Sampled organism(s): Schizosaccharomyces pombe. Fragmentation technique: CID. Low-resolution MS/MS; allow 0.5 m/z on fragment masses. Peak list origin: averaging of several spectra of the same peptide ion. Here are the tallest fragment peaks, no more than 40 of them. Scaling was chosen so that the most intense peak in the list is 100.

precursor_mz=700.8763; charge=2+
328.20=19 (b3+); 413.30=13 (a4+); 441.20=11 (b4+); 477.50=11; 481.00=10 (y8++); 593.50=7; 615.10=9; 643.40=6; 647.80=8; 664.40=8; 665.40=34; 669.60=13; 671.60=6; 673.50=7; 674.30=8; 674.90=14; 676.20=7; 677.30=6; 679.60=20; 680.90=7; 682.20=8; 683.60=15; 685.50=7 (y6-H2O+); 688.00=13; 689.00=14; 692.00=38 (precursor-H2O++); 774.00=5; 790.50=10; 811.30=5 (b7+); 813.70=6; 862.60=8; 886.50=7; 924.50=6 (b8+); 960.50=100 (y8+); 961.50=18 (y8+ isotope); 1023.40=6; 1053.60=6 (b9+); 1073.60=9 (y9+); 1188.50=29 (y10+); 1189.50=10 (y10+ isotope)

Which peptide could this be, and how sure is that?
LVDLPC[+57.0215]IIESNK
Chance of being right: 0.99

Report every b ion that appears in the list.
b3, b4, b7, b8 and b9.

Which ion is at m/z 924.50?
The ion at m/z 924.50 is b8+, corresponding to the first 8 residues (LVDLPCII), charge 1+.

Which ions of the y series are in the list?
y8, y9 and y10.